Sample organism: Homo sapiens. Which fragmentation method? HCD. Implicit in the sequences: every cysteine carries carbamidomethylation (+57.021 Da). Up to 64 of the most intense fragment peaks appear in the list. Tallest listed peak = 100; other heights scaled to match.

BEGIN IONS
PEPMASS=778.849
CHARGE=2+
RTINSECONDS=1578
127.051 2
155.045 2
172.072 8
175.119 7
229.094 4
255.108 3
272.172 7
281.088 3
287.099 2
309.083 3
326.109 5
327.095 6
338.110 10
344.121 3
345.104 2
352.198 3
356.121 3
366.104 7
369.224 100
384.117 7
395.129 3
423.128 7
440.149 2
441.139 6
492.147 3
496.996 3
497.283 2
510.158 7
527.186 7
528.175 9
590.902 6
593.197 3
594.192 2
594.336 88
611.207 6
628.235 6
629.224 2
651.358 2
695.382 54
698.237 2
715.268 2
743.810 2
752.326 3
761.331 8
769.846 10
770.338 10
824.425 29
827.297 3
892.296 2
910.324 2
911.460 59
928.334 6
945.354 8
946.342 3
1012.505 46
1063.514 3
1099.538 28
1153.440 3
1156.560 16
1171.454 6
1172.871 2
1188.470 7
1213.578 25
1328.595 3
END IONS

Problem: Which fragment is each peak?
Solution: 155.045 b2-NH3 | 172.072 b2 | 175.119 y1 | 229.094 b3 | 272.172 y2 | 287.099 internal NGD | 326.109 b4-H2O | 327.095 b4-NH3 | 344.121 b4 | 352.198 y3-NH3 | 369.224 y3 | 384.117 b5-NH3 | 440.149 b6-H2O | 441.139 b6-NH3 | 497.283 y4 | 527.186 b7-H2O | 528.175 b7-NH3 | 594.336 y5 | 628.235 b8-H2O | 695.382 y6 | 715.268 b9-H2O | 769.846 prec-H2O++ | 770.338 prec-NH3++ | 824.425 y7 | 911.460 y8 | 945.354 b11-H2O | 946.342 b11-NH3 | 1012.505 y9 | 1099.538 y10 | 1156.560 y11 | 1171.454 b13-NH3 | 1188.470 b13 | 1213.578 y12 | 1328.595 y13

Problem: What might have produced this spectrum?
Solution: GNGDGGSTSETPQPPR
Chance of being right: 99%

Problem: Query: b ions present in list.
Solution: b2, b3, b4 and b13.

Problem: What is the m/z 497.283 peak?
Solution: The identity of the m/z 497.283 peak is y4: the last 4 residues (QPPR), charge 1+.